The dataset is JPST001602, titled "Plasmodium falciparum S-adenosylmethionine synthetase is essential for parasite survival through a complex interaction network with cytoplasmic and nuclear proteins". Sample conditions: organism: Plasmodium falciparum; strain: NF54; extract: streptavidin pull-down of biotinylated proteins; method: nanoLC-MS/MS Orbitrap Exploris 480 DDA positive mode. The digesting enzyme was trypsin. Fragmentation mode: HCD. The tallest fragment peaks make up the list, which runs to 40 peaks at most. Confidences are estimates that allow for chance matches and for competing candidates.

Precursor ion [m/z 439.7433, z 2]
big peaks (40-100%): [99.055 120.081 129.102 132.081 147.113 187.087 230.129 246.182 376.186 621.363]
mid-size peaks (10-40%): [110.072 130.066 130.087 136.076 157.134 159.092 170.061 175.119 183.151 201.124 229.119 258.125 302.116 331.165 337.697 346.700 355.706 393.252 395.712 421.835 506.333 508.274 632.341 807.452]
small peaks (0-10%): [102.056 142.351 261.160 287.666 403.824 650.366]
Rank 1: AWDLFVK - 99%
Mods: none | Formula: C44H63N9O10 | Mass error: +2.6 ppm | Explained intensity: 58% | Bonds covered: 5 of 6 | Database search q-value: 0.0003 | Order not fixed by the main ion series: A1-W2
Peak labels: 621.363 y5, 230.129 a2, 147.113 y1, 120.081 imm F, 376.186 DLF internal, 129.102 y1-H2O, 246.182 y2, 229.119 DL internal, 201.124 DL-CO internal, 130.087 y1-NH3, 258.125 b2, 506.333 y4, 395.712 y6-NH3++, 393.252 y3, 159.092 imm W, 302.116 WD internal, 261.160 LF internal